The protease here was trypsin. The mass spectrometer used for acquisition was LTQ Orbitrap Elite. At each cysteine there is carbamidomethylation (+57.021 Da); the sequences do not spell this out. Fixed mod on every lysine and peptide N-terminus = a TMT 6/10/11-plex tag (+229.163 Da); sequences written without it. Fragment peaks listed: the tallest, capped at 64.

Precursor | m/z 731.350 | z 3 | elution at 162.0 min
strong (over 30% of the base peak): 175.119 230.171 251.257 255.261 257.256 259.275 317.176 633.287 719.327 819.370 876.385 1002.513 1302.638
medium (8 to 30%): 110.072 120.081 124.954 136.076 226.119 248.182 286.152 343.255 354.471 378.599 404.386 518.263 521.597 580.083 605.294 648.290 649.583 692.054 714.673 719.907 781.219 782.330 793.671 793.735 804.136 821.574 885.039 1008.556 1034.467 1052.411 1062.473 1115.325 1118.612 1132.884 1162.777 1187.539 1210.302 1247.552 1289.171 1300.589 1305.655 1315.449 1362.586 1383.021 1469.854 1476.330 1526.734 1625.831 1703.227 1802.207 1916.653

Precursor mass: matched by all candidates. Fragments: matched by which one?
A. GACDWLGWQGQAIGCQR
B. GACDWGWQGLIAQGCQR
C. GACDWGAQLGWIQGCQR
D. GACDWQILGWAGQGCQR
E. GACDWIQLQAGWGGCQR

Candidate B, GACDWGWQGLIAQGCQR.

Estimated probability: 0.99
Peak labels:
y(1): 175.12
y(5): 648.29
y(6): 719.33
y(9): 1002.51
b(3): 518.26
b(4): 633.29
b(5): 819.37
b(6): 876.39
b(7): 1062.47
b(9): 1247.55
y(2)-NH3: 286.15
b(12)-H2O: 1526.73
a(4): 605.29
a(7): 1034.47
cleaved tag: 230.17